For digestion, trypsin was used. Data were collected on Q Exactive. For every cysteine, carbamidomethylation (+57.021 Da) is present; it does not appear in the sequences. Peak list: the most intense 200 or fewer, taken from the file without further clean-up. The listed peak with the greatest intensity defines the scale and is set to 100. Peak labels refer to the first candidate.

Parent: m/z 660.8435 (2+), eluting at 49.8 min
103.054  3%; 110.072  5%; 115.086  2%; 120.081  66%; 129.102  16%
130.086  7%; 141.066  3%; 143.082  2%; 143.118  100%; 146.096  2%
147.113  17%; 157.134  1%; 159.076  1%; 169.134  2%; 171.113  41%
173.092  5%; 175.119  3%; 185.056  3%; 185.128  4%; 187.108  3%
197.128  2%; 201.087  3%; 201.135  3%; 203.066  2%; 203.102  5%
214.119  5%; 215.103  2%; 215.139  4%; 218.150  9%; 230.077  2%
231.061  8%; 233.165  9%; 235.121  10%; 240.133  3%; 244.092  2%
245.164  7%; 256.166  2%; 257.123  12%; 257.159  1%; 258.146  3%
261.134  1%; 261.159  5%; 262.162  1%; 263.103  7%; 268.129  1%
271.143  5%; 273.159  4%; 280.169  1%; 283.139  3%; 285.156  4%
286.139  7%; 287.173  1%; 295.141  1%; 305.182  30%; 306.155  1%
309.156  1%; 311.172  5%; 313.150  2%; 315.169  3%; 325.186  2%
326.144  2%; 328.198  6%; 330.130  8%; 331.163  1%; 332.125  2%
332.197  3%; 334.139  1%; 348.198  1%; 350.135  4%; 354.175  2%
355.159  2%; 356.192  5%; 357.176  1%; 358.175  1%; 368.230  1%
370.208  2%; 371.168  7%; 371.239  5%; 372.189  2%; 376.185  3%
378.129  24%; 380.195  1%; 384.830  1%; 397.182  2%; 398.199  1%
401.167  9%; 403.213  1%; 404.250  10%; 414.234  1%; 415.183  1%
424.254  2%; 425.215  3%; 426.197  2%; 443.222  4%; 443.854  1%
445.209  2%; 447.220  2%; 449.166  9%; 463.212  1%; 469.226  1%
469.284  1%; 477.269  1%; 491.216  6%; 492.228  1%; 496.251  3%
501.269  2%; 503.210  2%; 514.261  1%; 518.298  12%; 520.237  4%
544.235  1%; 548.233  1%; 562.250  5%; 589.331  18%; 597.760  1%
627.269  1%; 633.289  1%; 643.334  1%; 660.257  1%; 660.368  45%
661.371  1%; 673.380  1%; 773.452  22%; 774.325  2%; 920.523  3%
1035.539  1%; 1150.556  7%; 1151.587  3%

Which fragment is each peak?
mz,ion
147.113,y_1 +K
218.150,y_2 +A
305.182,y_3 +S
404.250,y_4 +V
518.298,y_5 +N
589.331,y_6 +A
773.452,y_8 +IA
920.523,y_9 +F
1035.539,y_10 +D
171.113,b_2 +AV
286.139,b_3 +D
401.167,b_4 +D
548.233,b_5 +F
129.102,y_1-18
130.086,y_1-17
287.173,y_3-18
501.269,y_5-17
268.129,b_3-18
143.118,a_2
258.146,a_3
520.237,a_5
115.086,internal-AA-28
141.066,internal-SA-18
143.082,internal-AA
157.134,internal-IA-28
159.076,internal-SA
185.128,internal-IA
187.108,internal-VS
203.066,internal-DD-28
214.119,internal-NV
215.103,internal-VD
231.061,internal-DD
233.165,internal-FI-28
256.166,internal-IAA
257.123,internal-AAN
261.159,internal-FI
263.103,internal-DF
285.156,internal-ANV
330.130,internal-VDD
332.197,internal-FIA
356.192,internal-AANV
370.208,internal-IAAN
372.189,internal-ANVS
376.185,internal-DFI
378.129,internal-DDF
491.216,internal-DDFI
120.081,Imm-F
262.162,internal-FI iso1

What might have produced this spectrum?
AVDDFIAANVSAK (99%)

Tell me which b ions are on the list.
b2, b3, b4 and b5.

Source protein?
Ribokinase (rbsK, A0A0B7GQJ8, Treponema phagedenis), residues 298 to 310.

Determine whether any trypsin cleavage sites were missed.
Missed sites: 0.